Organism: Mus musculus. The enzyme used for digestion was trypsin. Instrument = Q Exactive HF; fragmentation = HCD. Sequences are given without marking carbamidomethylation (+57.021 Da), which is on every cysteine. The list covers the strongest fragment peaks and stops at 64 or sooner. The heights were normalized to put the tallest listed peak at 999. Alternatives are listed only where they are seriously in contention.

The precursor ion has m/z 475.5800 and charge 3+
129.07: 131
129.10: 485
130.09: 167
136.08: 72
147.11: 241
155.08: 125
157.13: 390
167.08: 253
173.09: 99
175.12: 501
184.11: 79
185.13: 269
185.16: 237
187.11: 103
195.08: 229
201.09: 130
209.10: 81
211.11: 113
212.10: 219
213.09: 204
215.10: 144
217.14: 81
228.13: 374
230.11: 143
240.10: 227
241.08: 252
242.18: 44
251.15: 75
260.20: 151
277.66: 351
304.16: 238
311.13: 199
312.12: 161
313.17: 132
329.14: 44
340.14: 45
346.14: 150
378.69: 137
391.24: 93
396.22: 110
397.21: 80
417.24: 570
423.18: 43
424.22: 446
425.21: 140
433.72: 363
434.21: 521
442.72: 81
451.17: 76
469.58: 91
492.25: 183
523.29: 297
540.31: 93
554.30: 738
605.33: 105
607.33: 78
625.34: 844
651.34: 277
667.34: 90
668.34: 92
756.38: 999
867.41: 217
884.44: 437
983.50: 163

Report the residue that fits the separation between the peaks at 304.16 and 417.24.
gap=113.08; residue=leucine or isoleucine (L/I); residue mass=113.08

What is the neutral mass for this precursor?
Neutral mass = 3 × (m/z − 1.00728) = 1423.718 Da.

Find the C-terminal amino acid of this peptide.
R (arginine).

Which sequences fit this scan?
1. QEALVQMAHLER (99%)

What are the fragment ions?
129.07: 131 ?
129.10: 485 ?
130.09: 167 ?
136.08: 72 ?
147.11: 241 ?
155.08: 125 ?
157.13: 390 internal AL-28
167.08: 253 ?
173.09: 99 internal EA-28
175.12: 501 y1
184.11: 79 ?
185.13: 269 internal AL
185.16: 237 ?
187.11: 103 ?
195.08: 229 ?
201.09: 130 internal EA
209.10: 81 internal AH
211.11: 113 ?
212.10: 219 ?
213.09: 204 ?
215.10: 144 ?
217.14: 81 ?
228.13: 374 internal VQ
230.11: 143 a2
240.10: 227 b2-18
241.08: 252 b2-17
242.18: 44 ?
251.15: 75 internal HL
260.20: 151 ?
277.66: 351 y4(2+)
304.16: 238 y2
311.13: 199 b3-18
312.12: 161 b3-17
313.17: 132 y5(2+)
329.14: 44 b3
340.14: 45 internal MAH
346.14: 150 ?
378.69: 137 y6(2+)
391.24: 93 ?
396.22: 110 ?
397.21: 80 ?
417.24: 570 y3
423.18: 43 ?
424.22: 446 b4-18
425.21: 140 ?
433.72: 363 y7-18(2+)
434.21: 521 y7-17(2+)
442.72: 81 y7(2+)
451.17: 76 ?
469.58: 91 precursor-18(3+)
492.25: 183 y8(2+)
523.29: 297 b5-18
540.31: 93 ?
554.30: 738 y4
605.33: 105 ?
607.33: 78 y5-18
625.34: 844 y5
651.34: 277 b6-18
667.34: 90 ?
668.34: 92 ?
756.38: 999 y6
867.41: 217 y7-17
884.44: 437 y7
983.50: 163 y8

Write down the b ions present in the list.
b3.

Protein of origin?
Leucine-rich repeat-containing protein 23 (Lrrc23, O35125), residues 287 to 298.

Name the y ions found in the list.
y1, y2, y3, y4, y5, y6, y7 and y8.

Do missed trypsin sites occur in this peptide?
The peptide contains none.